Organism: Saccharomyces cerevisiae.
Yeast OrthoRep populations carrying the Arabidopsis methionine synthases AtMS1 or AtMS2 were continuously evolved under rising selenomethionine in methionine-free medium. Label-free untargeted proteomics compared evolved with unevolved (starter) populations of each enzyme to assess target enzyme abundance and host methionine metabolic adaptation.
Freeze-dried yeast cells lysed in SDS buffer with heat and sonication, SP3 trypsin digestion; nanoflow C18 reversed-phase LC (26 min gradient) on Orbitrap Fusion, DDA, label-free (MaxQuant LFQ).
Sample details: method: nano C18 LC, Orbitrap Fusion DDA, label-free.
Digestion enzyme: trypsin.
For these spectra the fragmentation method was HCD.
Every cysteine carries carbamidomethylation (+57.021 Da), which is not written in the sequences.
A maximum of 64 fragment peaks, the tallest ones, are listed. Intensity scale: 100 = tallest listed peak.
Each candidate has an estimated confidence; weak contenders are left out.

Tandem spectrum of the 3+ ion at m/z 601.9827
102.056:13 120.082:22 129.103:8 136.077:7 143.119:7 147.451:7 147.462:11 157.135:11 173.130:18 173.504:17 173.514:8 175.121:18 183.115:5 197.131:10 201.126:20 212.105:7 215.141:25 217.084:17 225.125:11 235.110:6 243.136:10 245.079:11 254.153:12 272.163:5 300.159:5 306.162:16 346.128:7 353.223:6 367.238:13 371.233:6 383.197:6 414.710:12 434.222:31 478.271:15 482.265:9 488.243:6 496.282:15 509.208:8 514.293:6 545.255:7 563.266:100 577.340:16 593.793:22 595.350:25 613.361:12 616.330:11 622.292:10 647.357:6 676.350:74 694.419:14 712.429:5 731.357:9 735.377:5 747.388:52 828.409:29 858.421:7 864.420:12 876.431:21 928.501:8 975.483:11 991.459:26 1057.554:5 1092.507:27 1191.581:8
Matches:
  ELGLTVVTDEAIEQMR, probability 0.99
PTMs: none
Intensity explained: 65%
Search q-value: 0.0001
Protein: Adenylosuccinate lyase (ADE13, Q05911)
Residues: 46-61
Protein's organism: Saccharomyces cerevisiae
Order taken from the database: E1-L2, L4-T5
Matched peaks: a1 (102.06), int TV-CO (173.13), y1 (175.12), int TV-H2O (183.12), int TV (201.13), a2 (215.14), int TD (217.08), b2-H2O (225.13), b2 (243.14), int DE (245.08), a3 (272.16), b3 (300.16), y2 (306.16), int TDE (346.13), int GLTV (371.23), y3 (434.22), b5-H2O (496.28), b5 (514.29), y4-H2O (545.26), y4 (563.27), b6-H2O (595.35), b6 (613.36), y5 (676.35), b7-H2O (694.42), b7 (712.43), y6 (747.39), y7-H2O (858.42), y7 (876.43), b9 (928.50), y8 (991.46), b10 (1057.55), y9 (1092.51), y10 (1191.58)